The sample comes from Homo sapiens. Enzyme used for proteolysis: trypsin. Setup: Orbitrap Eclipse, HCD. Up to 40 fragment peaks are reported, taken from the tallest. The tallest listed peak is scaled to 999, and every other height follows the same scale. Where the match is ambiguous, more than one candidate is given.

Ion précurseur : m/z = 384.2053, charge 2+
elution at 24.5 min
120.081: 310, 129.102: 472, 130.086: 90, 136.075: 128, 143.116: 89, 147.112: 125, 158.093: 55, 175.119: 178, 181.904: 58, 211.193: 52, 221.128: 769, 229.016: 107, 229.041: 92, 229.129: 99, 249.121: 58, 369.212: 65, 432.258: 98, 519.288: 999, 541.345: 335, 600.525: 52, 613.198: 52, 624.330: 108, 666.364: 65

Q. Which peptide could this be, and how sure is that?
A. TFSSVAR
Match probability: 0.95
Alternative assignments: none in contention

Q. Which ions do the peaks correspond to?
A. 519.288 = y5 | 221.128 = a2 | 120.081 = immonium F | 175.119 = y1 | 229.129 = y2-NH3 | 432.258 = y4 | 666.364 = y6 | 249.121 = b2 | 158.093 = y1-NH3

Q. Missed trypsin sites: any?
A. No, none.

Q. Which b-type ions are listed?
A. b2.

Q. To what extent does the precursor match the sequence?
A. The calculated value is m/z 384.2060, and the resulting error is -1.7 ppm.

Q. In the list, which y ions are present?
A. y1, y4, y5 and y6.